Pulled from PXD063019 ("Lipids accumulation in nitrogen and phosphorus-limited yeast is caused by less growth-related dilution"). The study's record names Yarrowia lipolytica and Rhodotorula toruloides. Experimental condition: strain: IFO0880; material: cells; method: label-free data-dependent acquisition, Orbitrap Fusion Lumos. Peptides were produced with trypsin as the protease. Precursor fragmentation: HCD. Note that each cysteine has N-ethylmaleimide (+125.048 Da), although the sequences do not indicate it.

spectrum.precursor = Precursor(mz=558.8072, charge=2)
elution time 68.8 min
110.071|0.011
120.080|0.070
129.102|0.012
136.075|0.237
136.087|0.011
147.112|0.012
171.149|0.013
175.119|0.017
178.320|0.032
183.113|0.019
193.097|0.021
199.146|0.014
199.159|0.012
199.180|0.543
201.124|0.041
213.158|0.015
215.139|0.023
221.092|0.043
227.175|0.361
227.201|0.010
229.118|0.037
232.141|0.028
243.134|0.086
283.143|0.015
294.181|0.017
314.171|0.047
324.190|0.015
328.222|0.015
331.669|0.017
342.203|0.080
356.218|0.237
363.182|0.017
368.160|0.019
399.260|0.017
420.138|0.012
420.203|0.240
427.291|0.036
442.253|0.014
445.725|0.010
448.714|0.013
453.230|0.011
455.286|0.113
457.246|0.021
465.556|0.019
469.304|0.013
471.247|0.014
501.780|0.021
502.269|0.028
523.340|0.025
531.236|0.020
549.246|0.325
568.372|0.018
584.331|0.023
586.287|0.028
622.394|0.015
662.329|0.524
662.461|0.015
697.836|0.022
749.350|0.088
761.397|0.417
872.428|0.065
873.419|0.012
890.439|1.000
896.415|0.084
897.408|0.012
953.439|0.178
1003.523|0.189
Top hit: ILEVLEGMGR
Confidence in the match: 99%
Molecular formula: C48H85N13O15S | Precursor mass error: -0.9 ppm | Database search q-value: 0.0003 | Measured neutral mass: 1115.600 Da
Assigned peaks:
y1: 175.119
y2: 232.141
y3: 363.182
y4: 420.203
y5: 549.246
y6: 662.329
y6 2+: 331.669
y7: 761.397
y8: 890.439
y8 2+: 445.725
y9: 1003.523
y9 2+: 502.269
b2: 227.175
b3: 356.218
b4: 455.286
b5: 568.372
y5-H2O: 531.236
y8-H2O: 872.428
y8-NH3: 873.419
a2: 199.180
a3: 328.222
a4: 427.291
EV-CO internal: 201.124
VL internal: 213.158
LE-CO internal: 215.139
EV internal: 229.118
LE internal: 243.134
LEV-H2O internal: 324.190
LEV internal: 342.203
EVLE internal: 471.247
Apparently also in the isolation window: YGFYEYFK, charge 2, m/z 558.76; its peaks: y1 147.112, b2 221.092, y2 294.181, b3 368.160, y3 457.246, y4 586.287, y5 749.350, y6 896.415, y7 953.439